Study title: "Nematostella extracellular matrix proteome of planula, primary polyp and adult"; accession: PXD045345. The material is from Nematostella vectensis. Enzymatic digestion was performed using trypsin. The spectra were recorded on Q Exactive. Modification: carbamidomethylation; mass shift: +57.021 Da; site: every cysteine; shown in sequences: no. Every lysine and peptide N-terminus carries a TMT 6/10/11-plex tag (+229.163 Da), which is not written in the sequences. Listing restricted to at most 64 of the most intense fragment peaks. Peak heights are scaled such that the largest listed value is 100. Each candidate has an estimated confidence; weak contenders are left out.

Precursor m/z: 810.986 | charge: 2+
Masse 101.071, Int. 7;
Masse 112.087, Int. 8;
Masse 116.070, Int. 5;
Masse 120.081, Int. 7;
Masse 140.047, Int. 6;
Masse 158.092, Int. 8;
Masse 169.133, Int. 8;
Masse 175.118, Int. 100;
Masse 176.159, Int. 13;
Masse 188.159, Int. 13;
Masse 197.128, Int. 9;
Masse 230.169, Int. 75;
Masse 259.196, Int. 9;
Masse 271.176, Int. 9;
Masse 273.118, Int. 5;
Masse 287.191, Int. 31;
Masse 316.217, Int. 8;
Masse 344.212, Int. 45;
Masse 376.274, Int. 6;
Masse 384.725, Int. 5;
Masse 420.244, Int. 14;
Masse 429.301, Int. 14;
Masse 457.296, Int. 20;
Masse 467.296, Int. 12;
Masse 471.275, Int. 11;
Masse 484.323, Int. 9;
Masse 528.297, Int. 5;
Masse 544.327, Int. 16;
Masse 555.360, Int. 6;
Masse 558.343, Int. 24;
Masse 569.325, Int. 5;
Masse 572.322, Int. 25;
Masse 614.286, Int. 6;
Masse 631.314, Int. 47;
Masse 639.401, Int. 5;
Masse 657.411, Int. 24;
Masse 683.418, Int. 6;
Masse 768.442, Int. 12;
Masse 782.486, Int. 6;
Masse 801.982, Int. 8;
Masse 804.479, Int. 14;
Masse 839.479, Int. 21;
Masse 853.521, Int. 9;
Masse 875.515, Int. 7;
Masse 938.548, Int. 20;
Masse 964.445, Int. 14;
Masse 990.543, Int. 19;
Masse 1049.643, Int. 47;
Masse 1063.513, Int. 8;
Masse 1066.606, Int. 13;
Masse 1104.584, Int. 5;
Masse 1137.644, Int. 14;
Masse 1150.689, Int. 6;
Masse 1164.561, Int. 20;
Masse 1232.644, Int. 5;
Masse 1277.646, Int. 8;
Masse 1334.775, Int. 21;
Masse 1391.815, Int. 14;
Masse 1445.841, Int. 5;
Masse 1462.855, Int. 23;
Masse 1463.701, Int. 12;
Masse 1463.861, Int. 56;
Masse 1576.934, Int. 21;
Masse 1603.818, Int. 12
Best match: GPSTPVAVQAPVLR (prob. 0.99)
Modified residues: only the fixed ones | Formula: C70[13C]4H126N19[15N]O20 | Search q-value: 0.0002 | Protein match: Multifunctional protein CAD (NEMVEDRAFT_v1g189113, A7SF31) | Order taken from the database: P2-S3, P5-V6, P11-L13
Matched peaks:
Masse 101.071, Int. 7 <Imm-Q>;
Masse 112.087, Int. 8 <Imm-R-NH3>;
Masse 116.070, Int. 5 <?>;
Masse 120.081, Int. 7 <?>;
Masse 140.047, Int. 6 <?>;
Masse 158.092, Int. 8 <y1-NH3>;
Masse 169.133, Int. 8 <?>;
Masse 175.118, Int. 100 <y1>;
Masse 176.159, Int. 13 <?>;
Masse 188.159, Int. 13 <?>;
Masse 197.128, Int. 9 <?>;
Masse 230.169, Int. 75 <intact tag>;
Masse 259.196, Int. 9 <a1>;
Masse 271.176, Int. 9 <y2-NH3>;
Masse 273.118, Int. 5 <?>;
Masse 287.191, Int. 31 <b1>;
Masse 316.217, Int. 8 <?>;
Masse 344.212, Int. 45 <?>;
Masse 376.274, Int. 6 <?>;
Masse 384.725, Int. 5 <?>;
Masse 420.244, Int. 14 <?>;
Masse 429.301, Int. 14 <?>;
Masse 457.296, Int. 20 <?>;
Masse 467.296, Int. 12 <y4-NH3>;
Masse 471.275, Int. 11 <b3>;
Masse 484.323, Int. 9 <y4>;
Masse 528.297, Int. 5 <?>;
Masse 544.327, Int. 16 <a4>;
Masse 555.360, Int. 6 <y5>;
Masse 558.343, Int. 24 <?>;
Masse 569.325, Int. 5 <?>;
Masse 572.322, Int. 25 <b4>;
Masse 614.286, Int. 6 <?>;
Masse 631.314, Int. 47 <?>;
Masse 639.401, Int. 5 <?>;
Masse 657.411, Int. 24 <?>;
Masse 683.418, Int. 6 <y6>;
Masse 768.442, Int. 12 <b6>;
Masse 782.486, Int. 6 <y7>;
Masse 801.982, Int. 8 <p-H2O^2>;
Masse 804.479, Int. 14 <?>;
Masse 839.479, Int. 21 <b7>;
Masse 853.521, Int. 9 <y8>;
Masse 875.515, Int. 7 <?>;
Masse 938.548, Int. 20 <b8>;
Masse 964.445, Int. 14 <?>;
Masse 990.543, Int. 19 <?>;
Masse 1049.643, Int. 47 <y10>;
Masse 1063.513, Int. 8 <?>;
Masse 1066.606, Int. 13 <b9>;
Masse 1104.584, Int. 5 <?>;
Masse 1137.644, Int. 14 <b10>;
Masse 1150.689, Int. 6 <y11>;
Masse 1164.561, Int. 20 <?>;
Masse 1232.644, Int. 5 <?>;
Masse 1277.646, Int. 8 <?>;
Masse 1334.775, Int. 21 <y13>;
Masse 1391.815, Int. 14 <?>;
Masse 1445.841, Int. 5 <?>;
Masse 1462.855, Int. 23 <?>;
Masse 1463.701, Int. 12 <?>;
Masse 1463.861, Int. 56 <?>;
Masse 1576.934, Int. 21 <?>;
Masse 1603.818, Int. 12 <?>